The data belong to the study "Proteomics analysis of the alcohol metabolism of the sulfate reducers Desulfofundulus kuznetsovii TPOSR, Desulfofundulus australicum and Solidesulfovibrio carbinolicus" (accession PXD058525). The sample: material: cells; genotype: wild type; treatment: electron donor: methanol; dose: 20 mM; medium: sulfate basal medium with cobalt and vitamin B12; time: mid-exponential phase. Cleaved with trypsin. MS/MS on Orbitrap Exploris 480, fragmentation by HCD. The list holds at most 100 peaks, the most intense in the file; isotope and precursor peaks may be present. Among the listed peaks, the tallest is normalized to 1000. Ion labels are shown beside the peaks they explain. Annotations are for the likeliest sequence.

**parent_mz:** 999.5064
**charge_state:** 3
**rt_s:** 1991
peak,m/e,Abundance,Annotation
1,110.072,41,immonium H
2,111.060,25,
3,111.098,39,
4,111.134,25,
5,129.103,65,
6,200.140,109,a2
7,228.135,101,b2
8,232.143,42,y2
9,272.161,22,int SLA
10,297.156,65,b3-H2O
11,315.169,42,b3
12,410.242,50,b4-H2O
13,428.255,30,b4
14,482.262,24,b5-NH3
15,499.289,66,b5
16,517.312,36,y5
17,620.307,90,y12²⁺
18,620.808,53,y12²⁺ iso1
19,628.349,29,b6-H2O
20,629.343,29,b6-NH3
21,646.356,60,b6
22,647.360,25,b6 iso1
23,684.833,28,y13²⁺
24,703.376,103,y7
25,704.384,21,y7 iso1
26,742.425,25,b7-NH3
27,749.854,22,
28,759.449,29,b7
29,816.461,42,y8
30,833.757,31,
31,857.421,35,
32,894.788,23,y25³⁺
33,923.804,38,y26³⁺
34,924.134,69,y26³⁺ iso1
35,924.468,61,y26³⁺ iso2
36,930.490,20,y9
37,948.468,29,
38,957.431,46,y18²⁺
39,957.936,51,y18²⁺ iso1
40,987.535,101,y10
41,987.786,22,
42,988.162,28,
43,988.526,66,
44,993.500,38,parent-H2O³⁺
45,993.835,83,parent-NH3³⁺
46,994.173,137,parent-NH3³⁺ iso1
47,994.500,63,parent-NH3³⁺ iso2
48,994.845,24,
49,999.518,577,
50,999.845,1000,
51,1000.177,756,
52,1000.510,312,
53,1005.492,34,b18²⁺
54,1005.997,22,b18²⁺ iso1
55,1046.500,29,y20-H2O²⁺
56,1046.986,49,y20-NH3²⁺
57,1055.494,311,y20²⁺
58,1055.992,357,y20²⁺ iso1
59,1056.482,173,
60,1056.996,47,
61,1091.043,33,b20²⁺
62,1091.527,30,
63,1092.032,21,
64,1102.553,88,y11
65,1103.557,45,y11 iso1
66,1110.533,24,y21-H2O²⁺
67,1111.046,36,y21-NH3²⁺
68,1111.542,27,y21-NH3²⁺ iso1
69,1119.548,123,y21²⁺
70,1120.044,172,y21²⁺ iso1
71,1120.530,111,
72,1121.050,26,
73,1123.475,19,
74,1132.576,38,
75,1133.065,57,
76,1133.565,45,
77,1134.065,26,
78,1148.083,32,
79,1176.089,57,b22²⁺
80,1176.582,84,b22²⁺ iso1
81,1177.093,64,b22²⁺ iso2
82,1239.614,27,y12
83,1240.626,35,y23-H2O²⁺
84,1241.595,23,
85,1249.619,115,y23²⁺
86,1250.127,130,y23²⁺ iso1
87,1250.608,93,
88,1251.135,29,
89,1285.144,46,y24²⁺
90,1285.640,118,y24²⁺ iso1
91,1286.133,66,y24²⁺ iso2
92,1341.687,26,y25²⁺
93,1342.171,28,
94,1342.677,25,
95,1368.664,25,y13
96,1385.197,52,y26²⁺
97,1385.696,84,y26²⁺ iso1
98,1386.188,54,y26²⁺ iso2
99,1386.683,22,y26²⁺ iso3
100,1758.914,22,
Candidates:
1) NLSLAFLKPVGETEEEHDGNIGETAIGR (prob. 99%)
PTMs: none; Calculated monoisotopic mass: 2995.4887 Da; Share of listed intensity explained: 52%; Cleavages seen: 18 of 27; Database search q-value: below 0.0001; Residues whose order the peaks leave open: N1-L2, P9-V10, G11-E15, T24-I26, G27-R28